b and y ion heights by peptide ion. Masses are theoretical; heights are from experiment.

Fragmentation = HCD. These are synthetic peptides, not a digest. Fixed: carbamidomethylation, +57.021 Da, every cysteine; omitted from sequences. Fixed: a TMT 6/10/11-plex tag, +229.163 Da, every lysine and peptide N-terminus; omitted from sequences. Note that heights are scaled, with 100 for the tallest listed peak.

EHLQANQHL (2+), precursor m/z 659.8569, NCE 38
269.161 100 y2
359.213 29 b1
369.211 50 b4(2+)
397.219 4 y3
404.729 36 b5(2+)
461.751 60 b6(2+)
496.272 62 b2
511.262 8 y4
525.780 40 b7(2+)
582.299 7 y5
594.310 20 b8(2+)
609.356 61 b3
710.358 4 y6
737.414 52 b4
808.451 32 b5
823.442 3 y7
922.494 55 b6
960.501 5 y8
1050.553 53 b7

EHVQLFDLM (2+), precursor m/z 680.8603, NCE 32
150.058 4 y1
263.142 8 y2
359.213 3 b1
362.203 88 b4(2+)
418.745 46 b5(2+)
492.279 7 b6(2+)
496.272 22 b2
549.793 100 b7(2+)
595.340 37 b3
606.335 1 b8(2+)
723.399 33 b4
836.483 16 b5
983.551 4 b6
1098.578 17 b7

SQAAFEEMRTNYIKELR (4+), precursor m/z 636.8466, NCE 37
175.119 71 y1
288.203 88 y2
317.202 6 b1
445.261 24 b2
516.298 35 b3
518.299 65 y10(3+)
561.313 18 y11(3+)
582.851 6 y7(2+)
587.335 71 b4
633.374 29 y8(2+)
653.350 6 y13(3+)
700.708 12 y15(3+)
710.047 18 b14(3+)
734.403 24 b5
743.395 12 y16(3+)
747.864 12 b11(2+)
753.061 100 b15(3+)
776.945 6 y10(2+)
790.756 29 b16(3+)
829.396 6 b12(2+)
841.466 12 y11(2+)
863.446 24 b6
905.988 6 y12(2+)
979.522 12 y13(2+)
992.489 24 b7
1015.041 12 y14(2+)
1050.559 18 y15(2+)
1114.588 6 y16(2+)

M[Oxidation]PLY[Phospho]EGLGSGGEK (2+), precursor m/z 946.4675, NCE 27
376.276 21 y1
377.206 100 b1
505.318 4 y2
562.340 5 y3
587.342 6 b3
619.361 10 y4
706.393 5 y5
758.368 23 y12(2+)
763.415 16 y6
830.372 5 b4
876.499 4 y7
933.520 21 y8
959.415 10 b5
1016.436 3 b6
1062.563 7 y9
1129.520 6 b7
1186.542 2 b8
1305.593 5 y10
1515.729 41 y12

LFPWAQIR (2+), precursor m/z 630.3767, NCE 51
175.119 54 y1
288.203 9 y2
343.254 99 b1
416.262 5 y3
487.299 9 y4
490.323 100 b2
587.375 7 b3
673.378 6 y5
770.431 10 y6
773.455 9 b4
844.492 2 b5
917.499 3 y7